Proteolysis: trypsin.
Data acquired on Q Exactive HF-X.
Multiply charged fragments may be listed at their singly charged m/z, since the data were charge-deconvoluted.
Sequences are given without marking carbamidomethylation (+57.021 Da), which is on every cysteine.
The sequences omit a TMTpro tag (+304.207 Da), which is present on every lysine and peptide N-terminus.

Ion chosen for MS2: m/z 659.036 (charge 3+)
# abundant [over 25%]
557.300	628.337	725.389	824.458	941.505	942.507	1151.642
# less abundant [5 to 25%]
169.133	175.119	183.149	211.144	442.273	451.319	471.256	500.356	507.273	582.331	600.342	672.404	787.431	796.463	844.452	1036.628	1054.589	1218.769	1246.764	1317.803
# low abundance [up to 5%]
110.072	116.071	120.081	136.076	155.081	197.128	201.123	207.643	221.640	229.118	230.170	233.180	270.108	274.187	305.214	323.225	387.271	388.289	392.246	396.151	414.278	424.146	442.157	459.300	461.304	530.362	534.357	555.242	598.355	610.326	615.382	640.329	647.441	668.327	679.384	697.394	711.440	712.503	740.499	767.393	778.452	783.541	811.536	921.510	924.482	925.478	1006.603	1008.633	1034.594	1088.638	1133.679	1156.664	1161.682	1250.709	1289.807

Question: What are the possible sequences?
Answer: HDAPVPLPGDGDLLVR (99%)

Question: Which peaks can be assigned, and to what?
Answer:
  110.072 Imm-H
  155.081 int PG
  169.133 int PV-CO
  175.119 y1
  183.149 int PL-CO
  197.128 int PV
  201.123 int DL-CO
  211.144 int PL
  221.640 b1 2+
  229.118 int DL
  270.108 int PGD
  274.187 y2
  305.214 cleaved tag
  387.271 y3
  414.278 a1
  442.157 int PGDGD
  442.273 b1
  471.256 y9 2+
  500.356 y4
  555.242 int PGDGDL
  557.300 b2
  598.355 y5-NH3
  600.342 a3
  610.326 b3-H2O
  615.382 y5
  628.337 b3
  672.404 y6
  697.394 a4
  725.389 b4
  787.431 y7
  796.463 a5
  824.458 b5
  844.452 y8
  921.510 b6
  924.482 y9-NH3
  941.505 y9
  1006.603 a7
  1034.594 b7
  1054.589 y10
  1151.642 y11
  1250.709 y12

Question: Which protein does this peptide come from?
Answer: 15-oxoprostaglandin 13-reductase (ZADH2, A0A9F2NB00), residues 89 to 104.

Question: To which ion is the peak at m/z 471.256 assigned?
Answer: That peak, m/z 471.256, is y9 2+: the last 9 residues (PGDGDLLVR), charge 2+.

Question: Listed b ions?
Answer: b1, b2, b3, b4, b5, b6 and b7.

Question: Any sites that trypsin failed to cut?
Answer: The peptide contains none.